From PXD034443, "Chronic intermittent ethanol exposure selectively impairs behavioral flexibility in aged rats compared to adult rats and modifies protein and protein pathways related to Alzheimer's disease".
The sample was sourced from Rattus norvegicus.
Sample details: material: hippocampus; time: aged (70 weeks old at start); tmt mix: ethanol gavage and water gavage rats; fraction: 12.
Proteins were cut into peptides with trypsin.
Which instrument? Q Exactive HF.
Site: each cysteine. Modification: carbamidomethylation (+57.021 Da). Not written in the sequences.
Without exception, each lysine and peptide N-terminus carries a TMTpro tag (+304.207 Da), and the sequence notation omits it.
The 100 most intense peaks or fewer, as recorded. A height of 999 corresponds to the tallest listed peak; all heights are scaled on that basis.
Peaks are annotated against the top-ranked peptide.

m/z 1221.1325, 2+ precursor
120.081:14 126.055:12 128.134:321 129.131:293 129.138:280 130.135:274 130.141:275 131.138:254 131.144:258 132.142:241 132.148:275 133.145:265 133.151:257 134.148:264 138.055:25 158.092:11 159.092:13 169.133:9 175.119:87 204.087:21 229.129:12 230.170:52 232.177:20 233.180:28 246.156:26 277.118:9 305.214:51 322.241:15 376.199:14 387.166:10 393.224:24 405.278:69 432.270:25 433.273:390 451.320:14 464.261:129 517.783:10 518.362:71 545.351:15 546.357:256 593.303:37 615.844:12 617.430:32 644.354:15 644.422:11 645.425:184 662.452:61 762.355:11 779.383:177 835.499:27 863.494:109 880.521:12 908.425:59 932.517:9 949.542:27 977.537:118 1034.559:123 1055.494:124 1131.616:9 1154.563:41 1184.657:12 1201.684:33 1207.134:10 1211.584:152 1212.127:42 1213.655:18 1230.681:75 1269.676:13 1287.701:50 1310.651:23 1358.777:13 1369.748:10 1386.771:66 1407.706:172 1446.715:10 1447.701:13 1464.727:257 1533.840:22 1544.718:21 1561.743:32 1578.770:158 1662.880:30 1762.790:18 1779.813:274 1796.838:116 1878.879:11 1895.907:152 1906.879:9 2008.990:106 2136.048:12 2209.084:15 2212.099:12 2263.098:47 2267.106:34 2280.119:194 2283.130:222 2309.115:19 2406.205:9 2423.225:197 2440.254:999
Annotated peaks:
m/z 433.273: b1
m/z 128.134: reporter ion
m/z 129.131: reporter ion
m/z 129.138: reporter ion
m/z 130.141: reporter ion
m/z 132.148: reporter ion
m/z 130.135: reporter ion
m/z 1779.813: y15-17
m/z 133.145: reporter ion
m/z 134.148: reporter ion
m/z 131.144: reporter ion
m/z 133.151: reporter ion
m/z 1464.727: y13
m/z 546.357: b2
m/z 131.138: reporter ion
m/z 132.142: reporter ion
m/z 645.425: b3
m/z 779.383: y6
m/z 1407.706: y12
m/z 1578.770: y14
m/z 1895.907: y16
m/z 1211.584: y10
m/z 464.261: y4
m/z 1055.494: y8
m/z 1034.559: b6
m/z 977.537: b5
m/z 1796.838: y15
m/z 863.494: b4
m/z 2008.990: y17
m/z 175.119: y1
m/z 1230.681: b8
m/z 518.362: a2
m/z 405.278: a1
m/z 1386.771: b10
m/z 908.425: y7
m/z 305.214: cleaved tag
m/z 1287.701: b9
m/z 1212.127: parent-18^2+
m/z 1154.563: y9
m/z 593.303: y5
m/z 1561.743: y14-17
m/z 617.430: a3
m/z 1662.880: b12
m/z 835.499: a4
m/z 949.542: a5
m/z 246.156: y2
m/z 393.224: y3
m/z 1310.651: y11
m/z 1533.840: b11
m/z 1213.655: b8-17
m/z 376.199: y3-17
m/z 120.081: imm F
m/z 1358.777: a10
m/z 1447.701: y13-17
m/z 159.092: imm W
m/z 229.129: y2-17
m/z 1878.879: y16-17
m/z 762.355: y6-17
m/z 158.092: y1-17
m/z 1369.748: b10-17
m/z 387.166: int. WEA
m/z 1446.715: y13-18
m/z 1131.616: b7
m/z 277.118: int. FE
Rank 1: QIVW(+31.99)NGPVGVFEWEAFAR (high, 90%)
PTMs: dioxidation on W4 | Molecular formula: C109[13C]7H166N26[15N]2O30 | Precursor mass error: +0.2 ppm | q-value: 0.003 | Protein's organism: Rattus norvegicus | Order taken from the database: none